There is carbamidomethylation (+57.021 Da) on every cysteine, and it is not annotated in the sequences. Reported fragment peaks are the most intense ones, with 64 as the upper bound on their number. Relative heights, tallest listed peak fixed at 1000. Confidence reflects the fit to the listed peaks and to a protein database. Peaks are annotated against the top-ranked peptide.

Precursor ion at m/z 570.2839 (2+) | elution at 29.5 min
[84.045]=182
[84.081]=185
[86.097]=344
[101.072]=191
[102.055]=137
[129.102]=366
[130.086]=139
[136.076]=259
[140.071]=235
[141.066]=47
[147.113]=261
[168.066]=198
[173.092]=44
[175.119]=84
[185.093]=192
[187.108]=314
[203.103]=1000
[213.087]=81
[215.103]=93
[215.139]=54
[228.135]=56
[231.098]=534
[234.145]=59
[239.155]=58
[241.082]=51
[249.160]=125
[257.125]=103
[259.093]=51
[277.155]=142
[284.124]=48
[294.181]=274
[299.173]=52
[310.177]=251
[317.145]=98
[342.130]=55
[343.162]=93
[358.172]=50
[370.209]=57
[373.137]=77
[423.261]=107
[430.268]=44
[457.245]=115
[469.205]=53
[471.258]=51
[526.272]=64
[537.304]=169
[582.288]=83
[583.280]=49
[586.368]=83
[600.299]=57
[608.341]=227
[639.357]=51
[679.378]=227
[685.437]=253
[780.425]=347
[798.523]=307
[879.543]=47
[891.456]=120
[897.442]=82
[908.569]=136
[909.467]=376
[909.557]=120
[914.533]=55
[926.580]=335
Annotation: 147.113 is y1 +K, 310.177 is y2 +Y, 423.261 is y3 +L, 537.304 is y4 +N, 608.341 is y5 +A, 679.378 is y6 +A, 780.425 is y7 +T, 909.467 is y8 +E, 231.098 is b2 +TE, 129.102 is y1-H2O, 130.086 is y1-NH3, 891.456 is y8-H2O, 213.087 is b2-H2O, 342.130 is b3-H2O, 203.103 is a2, 173.092 is TA internal, 228.135 is NL internal, 241.082 is EE-H2O internal, 249.160 is LY-CO internal, 257.125 is AAN internal, 259.093 is EE internal, 277.155 is LY internal, 299.173 is ANL internal, 358.172 is TAAN internal, 370.209 is AANL internal, 84.045 is immonium E-H2O, 84.081 is immonium K-NH3, 86.097 is immonium L/I, 102.055 is immonium E, 136.076 is immonium Y
First choice: TEETAANLYK
Confidence in the match: very strong
PTMs: none
Formula: C49H78N12O19
Error: +2.3 ppm
Explained intensity: 60%
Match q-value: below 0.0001
Observed mass: 1138.553 Da
Further peaks fit a co-eluting peptide: DVQIVRPVSK, 2+, precursor 570.84. Ions: 215.103 is b2, 234.145 is y2, 343.162 is b3, 430.268 is y4, 586.368 is y5, 685.437 is y6, 798.523 is y7, 926.580 is y8

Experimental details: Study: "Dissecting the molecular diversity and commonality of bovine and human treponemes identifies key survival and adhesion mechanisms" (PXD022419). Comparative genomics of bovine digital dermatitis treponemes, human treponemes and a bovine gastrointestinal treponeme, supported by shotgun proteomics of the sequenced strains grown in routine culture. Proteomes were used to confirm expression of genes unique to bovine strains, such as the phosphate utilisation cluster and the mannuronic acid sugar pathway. Conditions of this sample: organism: Treponema phagedenis; material: cell pellet. Peptides were generated by digestion with trypsin. Instrument | Q Exactive.